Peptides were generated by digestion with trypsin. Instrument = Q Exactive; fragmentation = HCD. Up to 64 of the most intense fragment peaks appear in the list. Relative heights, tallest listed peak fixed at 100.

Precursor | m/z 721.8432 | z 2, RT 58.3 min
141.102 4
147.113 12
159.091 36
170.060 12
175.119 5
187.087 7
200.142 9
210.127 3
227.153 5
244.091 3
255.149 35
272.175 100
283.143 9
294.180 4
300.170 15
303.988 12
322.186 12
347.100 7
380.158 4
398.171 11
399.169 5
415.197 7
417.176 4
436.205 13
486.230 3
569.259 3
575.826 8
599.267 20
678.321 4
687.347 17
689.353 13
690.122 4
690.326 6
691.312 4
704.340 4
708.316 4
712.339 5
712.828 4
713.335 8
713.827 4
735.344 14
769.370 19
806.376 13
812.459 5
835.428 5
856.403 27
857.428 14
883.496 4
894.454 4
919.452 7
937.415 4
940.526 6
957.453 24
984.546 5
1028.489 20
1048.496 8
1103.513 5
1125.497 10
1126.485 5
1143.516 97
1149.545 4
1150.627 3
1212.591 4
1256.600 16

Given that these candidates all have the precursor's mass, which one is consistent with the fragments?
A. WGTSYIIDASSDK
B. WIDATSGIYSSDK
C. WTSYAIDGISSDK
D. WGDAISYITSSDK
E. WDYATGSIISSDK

B; WIDATSGIYSSDK. The b and y ion matches total 4 for A, 12 for B, 3 for C, 3 for D and 3 for E.

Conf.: 99%
Peak identities:
147.11 → y1+
159.09 → immonium W
272.18 → a2+
300.17 → b2+
415.20 → b3+
436.21 → y4+
486.23 → b4+
599.27 → y5+
713.34 → precursor-NH3++
769.37 → y7+
856.40 → y8+
957.45 → y9+
1028.49 → y10+
1125.50 → y11-H2O+
1126.49 → y11-NH3+
1143.52 → y11+
1256.60 → y12+